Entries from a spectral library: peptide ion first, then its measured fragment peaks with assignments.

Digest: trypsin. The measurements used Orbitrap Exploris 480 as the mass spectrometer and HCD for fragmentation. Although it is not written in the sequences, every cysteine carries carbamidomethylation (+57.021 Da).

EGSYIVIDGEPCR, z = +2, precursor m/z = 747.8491
-----
120.081(275);
129.102(700);
136.076(544) <immonium Y>;
143.118(297);
147.113(179);
157.097(233);
171.113(115);
175.119(269) <y1>;
201.123(101);
228.134(518);
251.103(117) <int(SY)>;
256.092(142) <b3-H2O>;
274.103(203) <b3>;
341.220(195);
373.142(112);
374.135(109);
391.161(235);
409.171(143) <a4>;
415.176(165) <y3-NH3>;
419.156(267) <b4-H2O>;
432.203(340) <y3>;
437.166(142) <b4>;
486.270(167);
504.246(140);
505.773(100);
522.257(140) <a5>;
532.240(139) <b5-H2O>;
550.251(123) <b5>;
618.266(636) <y5>;
624.340(117);
729.407(150);
730.375(137);
733.294(790) <y6>;
737.415(161);
846.378(926) <y7>;
850.534(106);
945.447(999) <y8>;
1054.601(215);
1058.524(318) <y9>;
1168.637(362)
-----
Match confidence: very strong

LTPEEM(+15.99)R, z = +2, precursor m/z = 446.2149
-----
129.103(44);
142.123(72);
143.118(32);
155.081(33);
175.119(312) <y1>;
187.144(724) <a2>;
205.119(109);
215.138(135) <b2>;
228.980(147);
235.118(31);
248.132(32);
285.147(51);
291.164(61);
307.151(87) <y5-CH4SO++>;
308.174(49);
309.176(133);
312.179(65);
322.157(29) <y2>;
336.651(40);
339.150(238) <y5++>;
362.205(131);
392.206(30);
409.229(300);
418.237(81);
422.252(60);
426.725(162);
474.757(55);
483.267(999);
510.277(39);
516.249(27);
539.811(64);
569.281(38);
580.242(49) <y4>;
613.294(122) <y5-CH4SO>;
638.311(33);
672.295(54);
677.293(101) <y5>;
678.311(40);
706.382(49);
835.389(69)
-----
Match confidence: strong

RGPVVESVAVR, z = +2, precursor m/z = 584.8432
-----
129.102(90);
130.086(127);
147.113(55);
157.109(209) <y1-H2O>;
158.092(95) <y1-NH3>;
169.109(53);
173.092(61);
175.120(550) <y1>;
197.103(93) <b2-NH3>;
201.087(75);
203.103(56);
214.130(50) <b2>;
257.161(97) <y2-NH3>;
328.198(80) <y3-NH3>;
403.729(62) <b8-H2O++>;
531.325(125) <y5>;
555.322(47);
563.830(54);
575.844(100) <p-H2O++>;
576.331(999) <p-NH3++>;
634.313(59);
635.319(71);
638.362(105) <b6>;
660.371(70) <y6>;
725.394(97) <b7>;
759.437(88) <y7>;
782.386(78);
796.470(67) <a8>;
824.464(137) <b8>;
867.500(64) <a9>;
878.462(55);
895.499(268) <b9>;
901.472(47);
955.558(168) <y9>;
965.479(49);
966.583(190);
967.513(58);
994.568(222) <b10>;
1012.578(347) <y10>;
1109.628(98)
-----
Match confidence: very strong